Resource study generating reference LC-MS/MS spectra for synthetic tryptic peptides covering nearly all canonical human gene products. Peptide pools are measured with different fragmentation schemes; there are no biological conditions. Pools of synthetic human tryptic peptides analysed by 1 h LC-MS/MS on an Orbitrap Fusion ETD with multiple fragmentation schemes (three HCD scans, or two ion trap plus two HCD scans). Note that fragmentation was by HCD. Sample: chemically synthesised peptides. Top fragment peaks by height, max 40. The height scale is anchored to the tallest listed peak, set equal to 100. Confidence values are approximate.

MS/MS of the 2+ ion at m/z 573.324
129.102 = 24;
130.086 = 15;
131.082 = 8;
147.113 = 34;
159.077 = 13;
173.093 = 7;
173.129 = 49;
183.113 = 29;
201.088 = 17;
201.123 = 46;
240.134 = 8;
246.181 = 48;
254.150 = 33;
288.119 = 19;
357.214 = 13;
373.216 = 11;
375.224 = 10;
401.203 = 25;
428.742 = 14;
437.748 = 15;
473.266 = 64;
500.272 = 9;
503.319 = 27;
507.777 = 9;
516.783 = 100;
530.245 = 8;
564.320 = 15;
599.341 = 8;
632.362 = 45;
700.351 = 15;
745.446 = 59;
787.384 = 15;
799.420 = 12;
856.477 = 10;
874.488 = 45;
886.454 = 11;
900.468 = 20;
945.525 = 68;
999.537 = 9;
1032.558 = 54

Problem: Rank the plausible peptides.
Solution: LSAEIEKEVK
Match confidence: 99%
Runners-up: nothing close

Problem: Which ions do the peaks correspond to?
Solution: y1-H2O at 129.10; y1-NH3 at 130.09; internal-SA-CO at 131.08; y1 at 147.11; internal-SA at 159.08; internal-AE-CO at 173.09; a2 at 173.13; b2-H2O at 183.11; internal-AE at 201.09; b2 at 201.12; y2 at 246.18; b3-H2O at 254.15; internal-SAE at 288.12; y3-H2O at 357.21; y3 at 375.22; b4 at 401.20; y7-H2O++ at 428.74; y7++ at 437.75; y8++ at 473.27; b9++ at 500.27; y4 at 503.32; y9-H2O++ at 507.78; y9++ at 516.78; parent-H2O++ at 564.32; y5 at 632.36; y6 at 745.45; y7-H2O at 856.48; y7 at 874.49; b8 at 900.47; y8 at 945.53; b9 at 999.54; y9 at 1032.56

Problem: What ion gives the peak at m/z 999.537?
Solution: m/z 999.537 is assigned as b9, that is, the first 9 residues (LSAEIEKEV), charge 1+.

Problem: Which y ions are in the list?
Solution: y1, y2, y3, y4, y5, y6, y7, y8 and y9.

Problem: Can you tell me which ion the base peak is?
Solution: That's y9++ at m/z 516.783, in other words the last 9 residues (SAEIEKEVK), charge 2+.